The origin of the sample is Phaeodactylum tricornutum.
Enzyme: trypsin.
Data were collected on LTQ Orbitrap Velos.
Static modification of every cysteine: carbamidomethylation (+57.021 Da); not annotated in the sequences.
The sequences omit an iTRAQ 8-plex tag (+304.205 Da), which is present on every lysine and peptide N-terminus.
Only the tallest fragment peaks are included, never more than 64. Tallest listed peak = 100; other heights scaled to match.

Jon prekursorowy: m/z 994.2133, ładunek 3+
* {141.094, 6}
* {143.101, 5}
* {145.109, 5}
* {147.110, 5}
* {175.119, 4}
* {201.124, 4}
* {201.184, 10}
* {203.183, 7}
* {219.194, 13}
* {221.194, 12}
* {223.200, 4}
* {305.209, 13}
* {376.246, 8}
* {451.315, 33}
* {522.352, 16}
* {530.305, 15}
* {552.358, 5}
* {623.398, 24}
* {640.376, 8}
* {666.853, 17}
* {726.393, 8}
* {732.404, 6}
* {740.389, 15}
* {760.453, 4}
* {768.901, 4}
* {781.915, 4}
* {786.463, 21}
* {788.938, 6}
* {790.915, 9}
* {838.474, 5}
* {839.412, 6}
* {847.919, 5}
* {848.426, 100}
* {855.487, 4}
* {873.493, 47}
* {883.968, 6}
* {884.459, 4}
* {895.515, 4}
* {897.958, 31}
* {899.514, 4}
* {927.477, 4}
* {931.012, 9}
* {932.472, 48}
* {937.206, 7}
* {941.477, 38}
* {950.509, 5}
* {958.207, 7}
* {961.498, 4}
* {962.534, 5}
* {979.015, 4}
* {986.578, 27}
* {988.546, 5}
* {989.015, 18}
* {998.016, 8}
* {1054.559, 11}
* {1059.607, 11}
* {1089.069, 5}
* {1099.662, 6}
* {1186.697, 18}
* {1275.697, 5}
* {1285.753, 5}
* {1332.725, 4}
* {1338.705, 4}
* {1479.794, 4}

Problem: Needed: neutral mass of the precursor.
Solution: The neutral mass is 2979.618 Da, from (m/z − 1.00728) × 3.

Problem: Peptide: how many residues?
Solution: It contains 22 residues.

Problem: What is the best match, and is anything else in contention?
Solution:
- AIRDALDSEGFTDVSILSYTAK [almost certain]

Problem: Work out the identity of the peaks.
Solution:
848.426  b13^2+
932.472  b15-H2O^2+
873.493  y5
941.477  b15^2+
451.315  y1
897.958  b14^2+
986.578  y6
623.398  y3
786.463  y4
1186.697  y8
989.015  b16-H2O^2+
666.853  b10^2+
522.352  y2
740.389  b11^2+
530.305  b7^2+
305.209  cleaved tag
1059.607  b7
1054.559  b17^2+
790.915  b12^2+
998.016  b16^2+
376.246  b1
839.412  b13-H2O^2+
1099.662  y7
1275.697  b9
1089.069  b18-H2O^2+
1285.753  y9
961.498  y15^2+
781.915  b12-H2O^2+
201.124  internal SI
855.487  y5-H2O
760.453  b4

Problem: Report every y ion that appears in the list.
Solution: y1, y2, y3, y4, y5, y6, y7, y8, y9 and y15.

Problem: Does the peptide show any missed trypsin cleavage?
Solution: The number of missed sites is 1: after R3.

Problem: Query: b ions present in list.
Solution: b1, b4, b7, b9, b10, b11, b12, b13, b14, b15, b16 and b17.